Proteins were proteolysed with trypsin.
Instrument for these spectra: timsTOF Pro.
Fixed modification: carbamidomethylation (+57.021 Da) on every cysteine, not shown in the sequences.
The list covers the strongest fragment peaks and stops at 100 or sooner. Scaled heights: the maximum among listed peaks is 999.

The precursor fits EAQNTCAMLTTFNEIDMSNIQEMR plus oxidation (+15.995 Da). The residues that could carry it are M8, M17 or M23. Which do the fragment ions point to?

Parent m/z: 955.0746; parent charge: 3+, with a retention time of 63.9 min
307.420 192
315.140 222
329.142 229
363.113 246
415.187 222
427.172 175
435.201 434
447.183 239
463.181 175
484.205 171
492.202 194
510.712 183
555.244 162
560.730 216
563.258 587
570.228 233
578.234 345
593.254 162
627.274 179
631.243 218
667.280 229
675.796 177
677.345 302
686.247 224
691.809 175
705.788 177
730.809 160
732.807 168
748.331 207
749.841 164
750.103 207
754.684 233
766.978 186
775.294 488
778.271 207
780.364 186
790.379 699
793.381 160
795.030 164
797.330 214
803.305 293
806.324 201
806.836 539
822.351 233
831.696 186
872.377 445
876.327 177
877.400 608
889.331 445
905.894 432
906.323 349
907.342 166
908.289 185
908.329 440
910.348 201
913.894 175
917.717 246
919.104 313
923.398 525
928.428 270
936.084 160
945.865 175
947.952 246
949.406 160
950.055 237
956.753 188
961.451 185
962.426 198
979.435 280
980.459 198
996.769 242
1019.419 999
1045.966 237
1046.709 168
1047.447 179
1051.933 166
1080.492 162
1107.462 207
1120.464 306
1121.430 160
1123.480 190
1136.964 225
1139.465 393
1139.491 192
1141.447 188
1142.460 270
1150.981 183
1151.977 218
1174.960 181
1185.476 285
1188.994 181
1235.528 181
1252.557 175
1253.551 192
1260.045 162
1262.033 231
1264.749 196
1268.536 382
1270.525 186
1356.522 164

Looking at y4 at 563.258, y6 at 790.379 and y7 at 877.400, the match is with M17, not with M23. The modification must be on M17, not on M8, to fit y14++ at 872.377, b8 at 906.323 and b9 at 1019.419. The modification is on M17: EAQNTCAMLTTFNEIDM(+15.99)SNIQEMR.

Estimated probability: 0.99
Marked peaks: 329.142 = b3 | 363.113 = int. CAM | 415.187 = int. AQNT | 435.201 = y3 | 463.181 = int. IDM(+15.99)S | 492.202 = int. TFNE | 563.258 = y4 | 570.228 = y9++ | 686.247 = b6-H2O | 748.331 = y12++ | 775.294 = b7 | 790.379 = y6 | 872.377 = y14++ | 877.400 = y7 | 906.323 = b8 | 913.894 = y15-H2O++ | 949.406 = precursor-NH3+++ | 979.435 = y16++ | 1019.419 = b9 | 1080.492 = y18++ | 1120.464 = b10 | 1139.491 = y9 | 1151.977 = y19-NH3++ | 1235.528 = y10-NH3 | 1252.557 = y10 | 1253.551 = y10 iso1